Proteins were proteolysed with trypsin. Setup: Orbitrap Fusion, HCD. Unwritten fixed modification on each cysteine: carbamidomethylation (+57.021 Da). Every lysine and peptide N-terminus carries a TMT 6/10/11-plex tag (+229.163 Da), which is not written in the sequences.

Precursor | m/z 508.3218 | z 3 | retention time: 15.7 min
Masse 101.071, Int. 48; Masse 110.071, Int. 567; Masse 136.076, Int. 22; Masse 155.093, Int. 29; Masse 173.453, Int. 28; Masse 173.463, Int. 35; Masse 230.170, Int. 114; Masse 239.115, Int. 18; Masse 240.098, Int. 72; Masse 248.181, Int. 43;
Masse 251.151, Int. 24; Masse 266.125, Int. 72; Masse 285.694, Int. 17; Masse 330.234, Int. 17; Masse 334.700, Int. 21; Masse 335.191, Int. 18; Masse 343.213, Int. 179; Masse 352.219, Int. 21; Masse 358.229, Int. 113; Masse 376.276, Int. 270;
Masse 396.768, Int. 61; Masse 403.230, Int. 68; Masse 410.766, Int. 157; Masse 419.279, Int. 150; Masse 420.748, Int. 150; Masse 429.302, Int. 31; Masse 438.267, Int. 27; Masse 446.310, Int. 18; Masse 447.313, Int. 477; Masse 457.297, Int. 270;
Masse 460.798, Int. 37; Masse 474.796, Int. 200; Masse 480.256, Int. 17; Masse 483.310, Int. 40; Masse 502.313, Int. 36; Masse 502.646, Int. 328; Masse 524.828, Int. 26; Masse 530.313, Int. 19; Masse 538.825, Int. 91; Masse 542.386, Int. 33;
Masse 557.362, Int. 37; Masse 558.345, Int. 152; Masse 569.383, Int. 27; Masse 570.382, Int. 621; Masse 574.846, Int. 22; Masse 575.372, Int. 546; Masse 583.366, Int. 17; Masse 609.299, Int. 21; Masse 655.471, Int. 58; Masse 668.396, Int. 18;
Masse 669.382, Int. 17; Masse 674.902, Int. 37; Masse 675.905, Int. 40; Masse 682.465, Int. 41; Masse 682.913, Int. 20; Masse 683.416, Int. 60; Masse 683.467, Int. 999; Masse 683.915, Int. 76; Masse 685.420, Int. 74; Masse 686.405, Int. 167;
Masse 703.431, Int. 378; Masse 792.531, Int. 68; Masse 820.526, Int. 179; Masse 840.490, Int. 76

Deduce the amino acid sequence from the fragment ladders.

Precursor m/z 508.3218 at 3+ works out to 1521.944 Da neutral mass.

y series, read from the C-terminus, starting from water plus a proton (19.018):
y1 376.276: +357.258 = K(+229.16)
y2 447.313: +71.037 = A
y3 575.372: +128.059 = Q
y4 703.431: +128.059 = Q
y5 840.490: +137.059 = H
Intact peptide (MH+) less the final y ion: 682.46 = a gap (residues unknown)

Stepping through the b ions from the N-terminus, beginning from a proton (1.007):
b1 358.229: +357.222 = Q with the terminal +229.16
b2 457.297: +99.068 = V
b3 570.382: +113.085 = L/I
b4 683.467: +113.085 = L/I
b5 820.526: +137.059 = H

The matched peptide reads QVLLHQQAK and has a calculated mass of 1521.940 Da. The steps do not tell L from I, so the letters chosen there are not shown by the ladders.

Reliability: almost certain
Labelled peaks: y1 (376.276), y2 (447.313), y3 (575.372), y4 (703.431), y4^2 (352.219), y5 (840.490), y5^2 (420.748), y8^2 (583.366), b1 (358.229), b2 (457.297), b3 (570.382), b4 (683.467), b5 (820.526), b5^2 (410.766), b6^2 (474.796), b7^2 (538.825), y3-H2O (557.362), y3-NH3 (558.345), y4-H2O (685.420), y4-NH3 (686.405), b7-NH3^2 (530.313), a1 (330.234), a2 (429.302), a3 (542.386), a4 (655.471), a5 (792.531), precursor-H2O^3 (502.313), precursor-NH3^3 (502.646), LH internal (251.151), HQ internal (266.125), Q immonium (101.071), H immonium (110.071), intact tag (230.170)